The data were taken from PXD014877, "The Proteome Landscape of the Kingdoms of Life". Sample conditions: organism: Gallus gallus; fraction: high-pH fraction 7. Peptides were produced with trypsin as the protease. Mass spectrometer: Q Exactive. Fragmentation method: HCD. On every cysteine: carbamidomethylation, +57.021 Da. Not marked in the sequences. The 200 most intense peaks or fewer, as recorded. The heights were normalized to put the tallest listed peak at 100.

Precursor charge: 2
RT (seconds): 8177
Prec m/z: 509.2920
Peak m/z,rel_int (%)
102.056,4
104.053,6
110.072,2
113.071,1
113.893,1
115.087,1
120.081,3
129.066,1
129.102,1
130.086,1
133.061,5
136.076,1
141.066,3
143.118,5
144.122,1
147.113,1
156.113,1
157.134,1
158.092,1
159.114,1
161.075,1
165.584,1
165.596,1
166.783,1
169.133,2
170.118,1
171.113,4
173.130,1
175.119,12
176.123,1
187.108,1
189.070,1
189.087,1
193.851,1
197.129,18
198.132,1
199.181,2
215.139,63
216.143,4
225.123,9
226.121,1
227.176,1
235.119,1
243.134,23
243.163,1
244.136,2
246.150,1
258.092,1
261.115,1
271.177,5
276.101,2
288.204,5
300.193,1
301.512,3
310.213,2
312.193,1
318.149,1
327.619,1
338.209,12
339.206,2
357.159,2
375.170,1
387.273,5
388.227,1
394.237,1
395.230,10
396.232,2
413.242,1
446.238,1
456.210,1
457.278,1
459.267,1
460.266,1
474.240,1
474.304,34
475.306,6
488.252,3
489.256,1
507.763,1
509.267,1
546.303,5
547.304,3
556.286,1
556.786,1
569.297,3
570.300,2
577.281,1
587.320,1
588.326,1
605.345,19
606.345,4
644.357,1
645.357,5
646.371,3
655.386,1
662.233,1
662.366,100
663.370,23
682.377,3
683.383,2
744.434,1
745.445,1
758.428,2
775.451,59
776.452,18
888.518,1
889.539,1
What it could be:
  ELLGMSVLR: very high, 99%
Modified residues: none
Elemental formula: C44H80N12O13S
Error: +0.6 ppm
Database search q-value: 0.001
Protein match: Glyoxalase domain-containing protein 4 (GLOD4, A0A8V1AKQ0)
Position in protein: 25-33
Organism: Gallus gallus
Neutral mass: 1016.569 Da
Matched peaks: 102.056 a1+; 104.053 imm. M; 143.118 internal LG-CO; 144.122 internal LG-CO iso1; 158.092 y1-NH3+; 159.114 internal SV-CO; 161.075 internal GM-CO; 171.113 internal LG; 175.119 y1+; 176.123 y1+ iso1; 187.108 internal SV; 189.070 internal GM; 199.181 internal LL-CO; 215.139 a2+; 216.143 a2+ iso1; 225.123 b2-H2O+; 227.176 internal LL; 243.134 b2+; 244.136 b2+ iso1; 258.092 internal GMS-H2O; 271.177 y2-NH3+; 276.101 internal GMS; 288.204 y2+; 300.193 internal SVL; 318.149 internal MSV; 338.209 b3-H2O+; 375.170 internal GMSV; 387.273 y3+; 388.227 y7++; 395.230 b4-H2O+; 396.232 b4-H2O+ iso1; 413.242 b4+; 457.278 y4-NH3+; 474.304 y4+; 475.306 y4+ iso1; 605.345 y5+; 606.345 y5+ iso1; 644.357 y6-H2O+; 662.366 y6+; 663.370 y6+ iso1; 758.428 y7-NH3+; 775.451 y7+; 776.452 y7+ iso1